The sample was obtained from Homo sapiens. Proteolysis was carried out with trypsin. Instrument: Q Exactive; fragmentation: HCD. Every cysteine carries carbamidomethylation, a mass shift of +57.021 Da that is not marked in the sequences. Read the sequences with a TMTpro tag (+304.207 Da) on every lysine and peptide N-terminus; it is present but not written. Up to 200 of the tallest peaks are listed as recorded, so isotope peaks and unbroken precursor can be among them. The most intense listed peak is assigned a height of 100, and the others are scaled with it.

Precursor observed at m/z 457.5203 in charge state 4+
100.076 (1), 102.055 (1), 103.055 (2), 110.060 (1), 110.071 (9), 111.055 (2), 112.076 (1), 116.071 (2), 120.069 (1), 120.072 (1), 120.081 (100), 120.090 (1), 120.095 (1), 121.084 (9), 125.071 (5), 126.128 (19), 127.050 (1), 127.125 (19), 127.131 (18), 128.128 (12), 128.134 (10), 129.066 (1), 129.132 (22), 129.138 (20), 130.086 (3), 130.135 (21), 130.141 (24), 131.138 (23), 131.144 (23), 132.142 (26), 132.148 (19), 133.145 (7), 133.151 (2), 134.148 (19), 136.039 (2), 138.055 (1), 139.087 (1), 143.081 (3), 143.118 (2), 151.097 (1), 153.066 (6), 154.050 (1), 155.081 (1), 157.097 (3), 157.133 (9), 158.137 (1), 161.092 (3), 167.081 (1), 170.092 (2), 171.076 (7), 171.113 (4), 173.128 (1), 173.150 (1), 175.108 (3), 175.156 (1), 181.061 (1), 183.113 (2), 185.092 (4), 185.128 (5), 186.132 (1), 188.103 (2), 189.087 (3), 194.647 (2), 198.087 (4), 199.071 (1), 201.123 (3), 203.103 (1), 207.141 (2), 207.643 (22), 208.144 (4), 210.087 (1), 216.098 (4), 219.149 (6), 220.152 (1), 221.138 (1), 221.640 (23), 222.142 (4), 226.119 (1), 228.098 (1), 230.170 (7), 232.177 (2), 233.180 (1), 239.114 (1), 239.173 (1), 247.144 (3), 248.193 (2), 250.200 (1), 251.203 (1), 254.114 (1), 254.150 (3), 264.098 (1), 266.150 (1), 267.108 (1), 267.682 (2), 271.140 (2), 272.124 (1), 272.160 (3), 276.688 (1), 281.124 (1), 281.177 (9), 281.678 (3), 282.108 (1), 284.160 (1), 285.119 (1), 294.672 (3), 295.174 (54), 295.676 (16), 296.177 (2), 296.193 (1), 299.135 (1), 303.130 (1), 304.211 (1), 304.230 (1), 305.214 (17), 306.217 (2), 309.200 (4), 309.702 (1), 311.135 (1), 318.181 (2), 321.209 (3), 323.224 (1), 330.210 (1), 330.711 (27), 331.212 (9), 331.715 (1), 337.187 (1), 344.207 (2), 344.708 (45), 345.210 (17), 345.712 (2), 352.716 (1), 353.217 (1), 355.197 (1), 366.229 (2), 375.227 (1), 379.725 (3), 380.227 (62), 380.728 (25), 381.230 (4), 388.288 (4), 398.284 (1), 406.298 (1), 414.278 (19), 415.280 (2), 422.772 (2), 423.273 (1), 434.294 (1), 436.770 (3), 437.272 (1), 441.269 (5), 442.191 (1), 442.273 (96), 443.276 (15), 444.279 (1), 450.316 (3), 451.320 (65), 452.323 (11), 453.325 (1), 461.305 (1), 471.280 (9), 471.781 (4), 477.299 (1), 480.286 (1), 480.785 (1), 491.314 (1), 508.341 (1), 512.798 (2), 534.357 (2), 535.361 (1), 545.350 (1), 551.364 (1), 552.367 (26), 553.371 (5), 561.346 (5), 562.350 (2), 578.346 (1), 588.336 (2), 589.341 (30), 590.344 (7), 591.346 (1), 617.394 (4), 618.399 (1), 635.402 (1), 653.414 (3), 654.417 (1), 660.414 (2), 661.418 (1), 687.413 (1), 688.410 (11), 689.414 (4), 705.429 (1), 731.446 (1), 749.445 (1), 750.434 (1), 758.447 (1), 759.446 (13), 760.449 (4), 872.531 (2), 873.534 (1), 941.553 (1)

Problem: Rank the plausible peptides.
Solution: HFVALSTNTTK
Probability: 99%
Alternative assignments: -

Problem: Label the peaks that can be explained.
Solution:
H immonium	110.071
F immonium	120.081
F immonium isotope	121.084
tag reporter	126.128
tag reporter	127.125
tag reporter	127.131
tag reporter	128.128
tag reporter	128.134
tag reporter	129.132
tag reporter	129.138
tag reporter	130.135
tag reporter	130.141
tag reporter	131.138
tag reporter	131.144
tag reporter	132.142
tag reporter	132.148
tag reporter	133.145
tag reporter	133.151
tag reporter	134.148
internal VA-CO	143.118
internal AL-CO	157.133
internal AL-CO isotope	158.137
internal ST-CO	161.092
internal ST-H2O	171.076
internal VA	171.113
internal LS-CO	173.128
internal TT-CO	175.108
internal LS-H2O	183.113
internal TT-H2O	185.092
internal AL	185.128
internal AL isotope	186.132
internal TN-CO	188.103
internal ST	189.087
internal TN-H2O	198.087
internal LS	201.123
internal TT	203.103
internal TN	216.098
internal FV-CO	219.149
internal FV-CO isotope	220.152
b1++	221.640
b1++ isotope	222.142
internal FV	247.144
internal ALS-H2O	254.150
y2-H2O++	267.682
internal ALS	272.160
y2++	276.688
internal STN-H2O	285.119
b2++	295.174
b2++ isotope	295.676
b2++ 2nd isotope	296.177
internal STN	303.130
cleaved tag	305.214
cleaved tag isotope	306.217
internal FVA	318.181
b3++	344.708
b3++ isotope	345.210
b3++ 2nd isotope	345.712
y4-H2O++	375.227
b4++	380.227
b4++ isotope	380.728
b4++ 2nd isotope	381.230
a1	414.278
a1 isotope	415.280
y1-NH3	434.294
b5++	436.770
b5++ isotope	437.272
b1	442.273
b1 isotope	443.276
b1 2nd isotope	444.279
y1	451.320
y1 isotope	452.323
y1 2nd isotope	453.325
b6-H2O++	471.280
b6-H2O++ isotope	471.781
b6++	480.286
b6++ isotope	480.785
y2-H2O	534.357
y2-H2O isotope	535.361
y2	552.367
y2 isotope	553.371
a2	561.346
a2 isotope	562.350
b2	589.341
b2 isotope	590.344
b2 2nd isotope	591.346
y3-H2O	635.402
y3	653.414
y3 isotope	654.417
a3	660.414
a3 isotope	661.418
b3	688.410
b3 isotope	689.414
y4-H2O	749.445
y4-NH3	750.434
b4	759.446
b4 isotope	760.449
b5	872.531
b5 isotope	873.534
b6-H2O	941.553